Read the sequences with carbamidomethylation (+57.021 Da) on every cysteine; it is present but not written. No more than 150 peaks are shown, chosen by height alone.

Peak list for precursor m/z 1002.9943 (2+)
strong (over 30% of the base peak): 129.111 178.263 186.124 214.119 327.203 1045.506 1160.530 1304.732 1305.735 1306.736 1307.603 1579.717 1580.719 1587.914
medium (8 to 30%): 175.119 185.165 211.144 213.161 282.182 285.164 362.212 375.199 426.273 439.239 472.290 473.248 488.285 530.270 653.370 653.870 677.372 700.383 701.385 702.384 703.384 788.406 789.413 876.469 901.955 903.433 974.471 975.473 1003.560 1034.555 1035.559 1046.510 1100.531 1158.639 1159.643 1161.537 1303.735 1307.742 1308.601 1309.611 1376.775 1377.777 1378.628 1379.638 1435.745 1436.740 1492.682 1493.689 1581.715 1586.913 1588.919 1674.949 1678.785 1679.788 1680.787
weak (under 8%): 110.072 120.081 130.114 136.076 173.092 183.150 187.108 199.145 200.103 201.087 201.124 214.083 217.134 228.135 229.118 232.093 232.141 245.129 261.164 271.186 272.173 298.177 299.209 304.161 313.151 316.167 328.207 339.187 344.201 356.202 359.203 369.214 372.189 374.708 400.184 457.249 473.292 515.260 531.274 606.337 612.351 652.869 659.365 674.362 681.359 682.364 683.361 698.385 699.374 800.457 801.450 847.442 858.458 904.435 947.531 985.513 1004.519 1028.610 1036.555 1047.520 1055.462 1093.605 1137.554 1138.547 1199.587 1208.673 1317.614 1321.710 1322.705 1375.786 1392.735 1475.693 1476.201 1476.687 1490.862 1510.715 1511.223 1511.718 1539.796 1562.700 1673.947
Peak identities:
mz,ion
214.119,b2
327.203,b3
186.124,a2
1579.717,y14
1307.603,y11
1580.719,y14 M+1
1045.506,y9
1160.530,y10
788.406,y6
175.119,y1
1308.601,y11 M+1
1678.785,y15
1161.537,y10 M+1
1046.510,y9 M+1
1679.788,y15 M+1
375.199,y3
974.471,y8
903.433,y7
1581.715,y14 M+2
1492.682,y13
1493.689,y13 M+1
789.413,y6 M+1
1680.787,y15 M+2
975.473,y8 M+1
1309.611,y11 M+2
488.285,y4
426.273,b4
681.359,b7-NH3
904.435,y7 M+1
328.207,b3 M+1
120.081,imm(F)
304.161,y2
1562.700,y14-NH3
698.385,b7
372.189,int. VSNA
674.362,y5
1047.520,y9 M+2
299.209,a3
Matches:
  NVIVSNAFDAADNWIAER (99%)
Mods: none; Molecular formula: C88H133N25O29; Calculated mass: 2003.9701 Da; Precursor error: +2.0 ppm; Share of listed intensity explained: 36%; Cleavages seen: 15 of 17; Source protein: UPF0178 protein RHE_CH02229 (RHE_CH02229, Q2K827); Residues: 44-61; Residues whose order the peaks leave open: N1-V2, N6-A7

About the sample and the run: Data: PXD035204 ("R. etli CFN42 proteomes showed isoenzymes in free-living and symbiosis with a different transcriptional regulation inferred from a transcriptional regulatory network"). organism=Rhizobium etli CFN 42. Conditions of this sample: strain: CFN42; material: free-living cells; setting: free-living culture; time: 6 h growth; medium: minimal medium with ammonium chloride and succinate. Digest: trypsin. Fragment spectra were generated by HCD and measured on LTQ.